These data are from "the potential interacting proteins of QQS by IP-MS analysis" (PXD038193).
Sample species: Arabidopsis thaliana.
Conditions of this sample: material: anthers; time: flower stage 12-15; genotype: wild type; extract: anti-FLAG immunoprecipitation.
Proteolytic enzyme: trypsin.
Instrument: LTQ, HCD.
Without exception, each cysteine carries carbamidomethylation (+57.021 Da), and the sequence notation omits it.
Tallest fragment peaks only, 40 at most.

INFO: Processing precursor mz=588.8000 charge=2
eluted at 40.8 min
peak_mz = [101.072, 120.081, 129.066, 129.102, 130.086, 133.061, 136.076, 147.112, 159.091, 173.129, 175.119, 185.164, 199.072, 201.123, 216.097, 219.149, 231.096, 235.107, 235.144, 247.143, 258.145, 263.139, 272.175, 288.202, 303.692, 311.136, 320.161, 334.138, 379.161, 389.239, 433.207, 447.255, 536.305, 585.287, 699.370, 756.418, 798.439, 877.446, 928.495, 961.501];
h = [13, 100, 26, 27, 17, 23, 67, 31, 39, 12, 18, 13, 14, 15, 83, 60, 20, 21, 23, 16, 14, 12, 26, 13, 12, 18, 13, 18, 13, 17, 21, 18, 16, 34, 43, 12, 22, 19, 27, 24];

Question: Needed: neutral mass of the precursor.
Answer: Result 1175.585 Da; calc: (m/z − 1.00728) × 2.

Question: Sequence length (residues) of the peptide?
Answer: Number of residues: 9.

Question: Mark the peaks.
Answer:
Imm-F: 120.081
y1-H2O: 129.102
y1-NH3: 130.086
Imm-Y: 136.076
y1: 147.112
b2-NH3: 199.072
b2: 216.097
int(YV-CO): 235.144
y2-H2O: 258.145
int(YV): 263.139
int(YF): 311.136
b3: 379.161
y3: 389.239
y4: 536.305
y5: 699.370
y6: 798.439
y7: 961.501

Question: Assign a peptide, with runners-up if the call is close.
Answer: TNYVYFLEK
Conf.: 0.99
Also possible: nothing close

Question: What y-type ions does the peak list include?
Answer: y1, y3, y4, y5, y6 and y7.

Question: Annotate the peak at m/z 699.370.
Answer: m/z 699.370 represents y5, namely the last 5 residues (YFLEK), charge 1+.

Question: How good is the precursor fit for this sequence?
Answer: The theoretical value, m/z 588.8004, yields a relative error of -0.7 ppm.